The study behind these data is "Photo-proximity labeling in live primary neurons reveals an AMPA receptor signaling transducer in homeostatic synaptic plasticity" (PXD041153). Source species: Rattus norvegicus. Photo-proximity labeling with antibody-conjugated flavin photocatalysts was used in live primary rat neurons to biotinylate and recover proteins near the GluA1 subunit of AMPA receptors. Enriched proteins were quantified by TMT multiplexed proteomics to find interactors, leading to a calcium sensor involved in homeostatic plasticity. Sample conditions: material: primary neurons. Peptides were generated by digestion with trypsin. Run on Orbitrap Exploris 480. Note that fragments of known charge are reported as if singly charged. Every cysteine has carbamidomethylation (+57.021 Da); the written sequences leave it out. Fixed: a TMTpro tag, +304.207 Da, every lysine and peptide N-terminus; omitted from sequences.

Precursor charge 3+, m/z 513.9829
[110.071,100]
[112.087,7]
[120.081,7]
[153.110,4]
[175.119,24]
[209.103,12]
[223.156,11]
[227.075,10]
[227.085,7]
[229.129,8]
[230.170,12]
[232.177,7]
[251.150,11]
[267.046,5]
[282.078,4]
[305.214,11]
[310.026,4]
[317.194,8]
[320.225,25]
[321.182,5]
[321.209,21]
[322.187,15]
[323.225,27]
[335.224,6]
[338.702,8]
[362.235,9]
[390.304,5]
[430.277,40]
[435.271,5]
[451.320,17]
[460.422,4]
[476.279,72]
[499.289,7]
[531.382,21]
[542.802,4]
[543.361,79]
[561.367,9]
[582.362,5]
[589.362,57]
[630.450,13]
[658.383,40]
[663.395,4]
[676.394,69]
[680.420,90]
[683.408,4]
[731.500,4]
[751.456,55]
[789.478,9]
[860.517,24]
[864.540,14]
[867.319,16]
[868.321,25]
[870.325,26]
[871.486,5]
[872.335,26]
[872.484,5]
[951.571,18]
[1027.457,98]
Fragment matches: 175.119 y1 +R; 317.194 y3 +AA; 430.277 y4 +L; 543.361 y5 +L; 680.420 y6 +H; 751.456 y7 +A; 864.540 y8 +I; 951.571 y9 +S; 362.235 b1 +G; 476.279 b2 +N; 589.362 b3 +I; 676.394 b4 +S; 789.478 b5 +I; 860.517 b6 +A; 499.289 b7²⁺ +H; 683.408 b11²⁺; 229.129 y2-NH3; 663.395 y6-NH3; 658.383 b4-H2O; 561.367 a3; 209.103 internal AH; 223.156 internal HL-CO; 251.150 internal HL; 322.187 internal IAH; 435.271 internal IAHL; 110.071 immonium H; 112.087 immonium R-NH3; 305.214 whole tag
Possible sequences:
  GNISIAHLLAAR - high
Calculated monoisotopic mass: 1538.9218 Da; Mass error: +3.3 ppm; Share of listed intensity explained: 66%; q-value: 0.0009; Source protein: Protein FAM98A (Fam98a, Q5FWT1); Organism: Rattus norvegicus; Residues whose order the peaks leave open: none